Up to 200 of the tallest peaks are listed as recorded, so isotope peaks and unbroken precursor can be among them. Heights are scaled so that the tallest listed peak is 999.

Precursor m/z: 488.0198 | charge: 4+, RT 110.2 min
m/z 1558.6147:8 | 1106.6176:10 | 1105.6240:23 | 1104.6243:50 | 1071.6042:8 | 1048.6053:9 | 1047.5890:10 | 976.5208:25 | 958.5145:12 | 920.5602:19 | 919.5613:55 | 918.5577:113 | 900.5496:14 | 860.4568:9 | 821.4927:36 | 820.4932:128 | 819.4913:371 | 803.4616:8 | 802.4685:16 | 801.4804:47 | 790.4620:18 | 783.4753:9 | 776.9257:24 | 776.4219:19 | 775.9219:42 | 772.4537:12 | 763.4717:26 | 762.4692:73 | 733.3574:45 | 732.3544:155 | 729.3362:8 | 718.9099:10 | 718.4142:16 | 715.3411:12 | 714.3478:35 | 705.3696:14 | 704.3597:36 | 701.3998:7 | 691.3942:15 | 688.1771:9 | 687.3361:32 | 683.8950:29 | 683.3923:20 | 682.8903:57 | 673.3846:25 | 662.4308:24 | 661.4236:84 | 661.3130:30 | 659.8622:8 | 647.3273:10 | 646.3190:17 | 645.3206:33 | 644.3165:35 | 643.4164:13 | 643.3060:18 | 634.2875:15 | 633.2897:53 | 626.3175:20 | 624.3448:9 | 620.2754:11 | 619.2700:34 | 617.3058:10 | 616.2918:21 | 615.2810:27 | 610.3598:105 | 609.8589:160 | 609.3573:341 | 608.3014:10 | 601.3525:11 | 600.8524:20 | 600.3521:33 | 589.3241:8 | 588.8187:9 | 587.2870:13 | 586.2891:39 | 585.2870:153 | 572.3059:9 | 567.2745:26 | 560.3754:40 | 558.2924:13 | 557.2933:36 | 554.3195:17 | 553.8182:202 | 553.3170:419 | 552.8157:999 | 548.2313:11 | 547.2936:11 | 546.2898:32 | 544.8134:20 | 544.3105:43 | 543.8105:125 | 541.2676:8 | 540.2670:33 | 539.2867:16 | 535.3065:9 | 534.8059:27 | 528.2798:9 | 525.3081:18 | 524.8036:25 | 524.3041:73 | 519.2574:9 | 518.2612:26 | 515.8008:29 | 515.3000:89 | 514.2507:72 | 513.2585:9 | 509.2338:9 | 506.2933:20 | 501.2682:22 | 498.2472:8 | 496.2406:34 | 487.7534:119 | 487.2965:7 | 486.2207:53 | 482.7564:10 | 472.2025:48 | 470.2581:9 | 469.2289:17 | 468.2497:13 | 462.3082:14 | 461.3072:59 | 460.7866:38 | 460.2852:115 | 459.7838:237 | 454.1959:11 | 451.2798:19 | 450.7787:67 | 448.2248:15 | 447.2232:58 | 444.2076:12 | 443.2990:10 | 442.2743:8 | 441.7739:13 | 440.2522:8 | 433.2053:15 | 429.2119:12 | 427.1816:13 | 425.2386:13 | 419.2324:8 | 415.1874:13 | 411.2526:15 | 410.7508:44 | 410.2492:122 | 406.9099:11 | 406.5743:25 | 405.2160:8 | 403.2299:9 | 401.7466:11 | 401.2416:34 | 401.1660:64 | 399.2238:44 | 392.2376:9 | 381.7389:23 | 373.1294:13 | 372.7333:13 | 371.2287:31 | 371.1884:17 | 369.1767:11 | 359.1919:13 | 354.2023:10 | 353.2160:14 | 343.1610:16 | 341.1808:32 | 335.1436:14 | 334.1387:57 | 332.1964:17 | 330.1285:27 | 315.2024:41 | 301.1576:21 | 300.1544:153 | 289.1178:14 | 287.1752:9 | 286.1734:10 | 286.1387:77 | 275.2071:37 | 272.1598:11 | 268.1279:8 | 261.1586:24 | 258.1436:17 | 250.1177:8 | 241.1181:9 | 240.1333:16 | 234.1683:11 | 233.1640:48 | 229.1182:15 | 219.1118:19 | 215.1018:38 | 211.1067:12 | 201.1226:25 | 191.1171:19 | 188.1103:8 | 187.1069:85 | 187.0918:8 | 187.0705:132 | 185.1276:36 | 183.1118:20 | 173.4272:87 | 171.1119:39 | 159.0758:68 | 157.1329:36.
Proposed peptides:
  LADVDAFLGEVGTTVK[+58.0055]KK [0.50]
  LADVDAFLGEVGTTVKK[+58.0055]K [0.20]
Positional isomers that this scan does not fully resolve.
Assigned peaks (top candidate): 552.8157 is y10^2; 553.3170 is y10^2+i; 819.4913 is y7; 609.3573 is y11^2; 459.7838 is y8^2; 553.8182 is y10^2+2i; 609.8589 is y11^2+i; 732.3544 is b7; 300.1544 is b3; 585.2870 is b6; 187.0705 is internal AD; 820.4932 is y7+i; 543.8105 is y10-18^2; 410.2492 is y7^2; 460.2852 is y8^2+i; 918.5577 is y8; 610.3598 is y11^2+2i; 515.3000 is y9-18^2; 187.1069 is internal DV-28; 661.4236 is y5; 286.1387 is internal ADV; 524.3041 is y9^2; 762.4692 is y6; 514.2507 is b5; 159.0758 is internal GT; 450.7787 is y8-18^2; 401.1660 is internal ADVD; 461.3072 is y3; 447.2232 is internal DAFL; 682.8903 is y12^2; 334.1387 is internal DAF; 919.5613 is y8+i; 1104.6243 is y10; 233.1640 is internal FL-28; 801.4804 is y7-18; 733.3574 is b7+i; 410.7508 is y7^2+i; 399.2238 is b4; 544.3105 is y10-18^2+i; 775.9219 is y14^2; 315.2024 is internal K[+58.0055]K; 560.3754 is y4; 586.2891 is b6+i; 171.1119 is internal LG; 215.1018 is internal DV; 460.7866 is y8^2+2i; 275.2071 is y2; 157.1329 is a2; 557.2933 is a6; 704.3597 is a7; 821.4927 is y7+2i; 185.1276 is b2; 714.3478 is b7-18; 496.2406 is b5-18; 401.2416 is y7-18^2; 600.3521 is y11-18^2; 371.2287 is a4; 515.8008 is y9-18^2+i; 683.8950 is y12^2+2i; 330.1285 is internal DVD; 763.4717 is y6+i; 567.2745 is b6-18; 201.1226 is internal TV; 524.8036 is y9^2+i; 406.5743 is y11^3; 261.1586 is internal FL; 662.4308 is y5+i; 776.9257 is y14^2+2i; 381.7389 is y6^2; 1105.6240 is y10+i; 301.1576 is b3+i; 683.3923 is y12^2+i; 544.8134 is y10-18^2+2i; 183.1118 is internal TV-18; 600.8524 is y11-18^2+i; 191.1171 is internal AF-28; 451.2798 is y8-18^2+i; 776.4219 is y14^2+i; 219.1118 is internal AF; 920.5602 is y8+2i; 525.3081 is y9^2+2i; 554.3195 is y10^2+3i; 258.1436 is internal VGT; 332.1964 is internal AFL; 802.4685 is y7-17; 718.4142 is y13^2; 343.1610 is internal GEVG; 240.1333 is internal VGT-18; 411.2526 is y7^2+2i; 448.2248 is internal DAFL+i; 229.1182 is internal EV; 433.2053 is internal VDAF; 705.3696 is a7+i; 335.1436 is internal DAF+i; 462.3082 is y3+i; 900.5496 is y8-18; 643.4164 is y5-18; 587.2870 is b6+2i; 359.1919 is internal VGTT; 372.7333 is y6-18^2; 558.2924 is a6+i; 211.1067 is internal EV-18; 272.1598 is a3; 401.7466 is y7-18^2+i; 406.9099 is y11^3+i; 234.1683 is internal FL-28+i; 601.3525 is y11-18^2+2i; 286.1734 is internal VK[+58.0055]; 1106.6176 is y10+2i; 443.2990 is y3-18; 718.9099 is y13^2+i; 188.1103 is internal DV-28+i

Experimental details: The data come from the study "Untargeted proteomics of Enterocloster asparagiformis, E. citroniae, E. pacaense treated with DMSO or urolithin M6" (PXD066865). Recorded for this sample: material: cell lysate; treatment: vehicle (DMSO); time: 4 h. Proteins were proteolysed with trypsin. Measured on Orbitrap Fusion.